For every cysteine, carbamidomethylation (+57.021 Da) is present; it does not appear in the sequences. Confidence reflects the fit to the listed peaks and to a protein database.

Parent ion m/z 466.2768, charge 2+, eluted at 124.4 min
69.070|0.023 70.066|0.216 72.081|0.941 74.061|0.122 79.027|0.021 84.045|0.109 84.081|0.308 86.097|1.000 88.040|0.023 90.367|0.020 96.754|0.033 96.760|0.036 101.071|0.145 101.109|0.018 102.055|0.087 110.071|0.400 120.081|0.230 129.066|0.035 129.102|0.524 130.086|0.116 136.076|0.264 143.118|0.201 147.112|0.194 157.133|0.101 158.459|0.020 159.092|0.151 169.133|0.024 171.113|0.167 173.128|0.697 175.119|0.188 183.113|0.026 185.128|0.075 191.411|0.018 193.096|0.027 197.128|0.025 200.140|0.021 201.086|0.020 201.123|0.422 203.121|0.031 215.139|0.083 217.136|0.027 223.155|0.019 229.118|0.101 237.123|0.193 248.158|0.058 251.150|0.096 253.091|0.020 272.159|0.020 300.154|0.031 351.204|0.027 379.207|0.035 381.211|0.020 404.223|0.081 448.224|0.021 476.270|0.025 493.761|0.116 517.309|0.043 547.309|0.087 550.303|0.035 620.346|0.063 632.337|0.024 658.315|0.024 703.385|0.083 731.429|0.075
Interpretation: TVAIALDTK
P(correct): 0.99
Calculated monoisotopic mass: 930.5386 Da
Mass error: +0.5 ppm
Backbone bonds with an ion: 6 of 8
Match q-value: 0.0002
From protein: Pyruvate kinase (TRIADDRAFT_35480, B3RNS0)
Precursor neutral mass: 930.539 Da
Order not fixed by the main ion series: T1-V2, L6-D7
What each peak is:
147.112,y1
248.158,y2
476.270,y4
547.309,y5
731.429,y7
201.123,b2
272.159,b3
129.102,y1-H2O
130.086,y1-NH3
183.113,b2-H2O
74.061,a1
173.128,a2
143.118,int(VA-CO)
157.133,int(AI-CO)
171.113,int(VA)
185.128,int(AI)
229.118,int(LD)
300.154,int(ALD)
72.081,imm V
84.081,imm K-NH3
86.097,imm L/I
88.040,imm D
101.109,imm K

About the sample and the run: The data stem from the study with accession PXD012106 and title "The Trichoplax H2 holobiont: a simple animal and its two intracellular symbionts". Material from Trichoplax sp. H2 was analysed. Experimental condition: material: whole animals. Protease for the digest: trypsin. Instrument: Q Exactive, HCD.